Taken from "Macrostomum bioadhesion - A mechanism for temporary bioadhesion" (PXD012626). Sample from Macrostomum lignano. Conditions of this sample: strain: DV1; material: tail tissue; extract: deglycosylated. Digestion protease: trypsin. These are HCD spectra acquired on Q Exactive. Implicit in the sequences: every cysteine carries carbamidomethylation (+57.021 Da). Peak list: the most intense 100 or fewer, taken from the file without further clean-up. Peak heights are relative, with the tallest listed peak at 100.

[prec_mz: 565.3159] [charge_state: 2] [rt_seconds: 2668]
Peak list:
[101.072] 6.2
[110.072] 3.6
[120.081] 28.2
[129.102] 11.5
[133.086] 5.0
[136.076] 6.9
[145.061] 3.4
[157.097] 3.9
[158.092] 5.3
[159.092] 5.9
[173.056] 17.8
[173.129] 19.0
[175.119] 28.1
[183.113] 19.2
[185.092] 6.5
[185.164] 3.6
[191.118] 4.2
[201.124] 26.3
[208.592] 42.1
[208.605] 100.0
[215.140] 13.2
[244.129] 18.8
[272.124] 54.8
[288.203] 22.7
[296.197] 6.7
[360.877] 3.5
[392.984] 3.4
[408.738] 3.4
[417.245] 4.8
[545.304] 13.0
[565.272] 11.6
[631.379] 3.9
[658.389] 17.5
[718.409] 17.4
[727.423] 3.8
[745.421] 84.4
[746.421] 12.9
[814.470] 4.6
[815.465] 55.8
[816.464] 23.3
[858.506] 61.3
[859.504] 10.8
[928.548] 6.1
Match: DGVISLQELR
Reliability: near certain, 99%
Next best: none
Formula: C48H84N14O17 | Monoisotopic mass: 1128.6139 Da | Error: +3.0 ppm | Bond coverage: 8 of 9 | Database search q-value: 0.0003 | Source protein: EF-hand domain-containing protein (BOX15_Mlig030782g1, A0A267H1V9) | Residues: 96-105 | Precursor neutral mass: 1128.617 Da | Order not shown by the fragments: D1-G2
Interpreted peaks: 101.072 immonium Q, 129.102 internal GV-CO, 145.061 a2+, 157.097 internal GV, 158.092 y1-NH3+, 173.056 b2+, 173.129 internal IS-CO, 175.119 y1+, 183.113 internal IS-H2O, 201.124 internal IS, 244.129 a3+, 272.124 b3+, 288.203 y2+, 417.245 y3+, 545.304 y4+, 658.389 y5+, 745.421 y6+, 746.421 y6+ iso1, 858.506 y7+, 859.504 y7+ iso1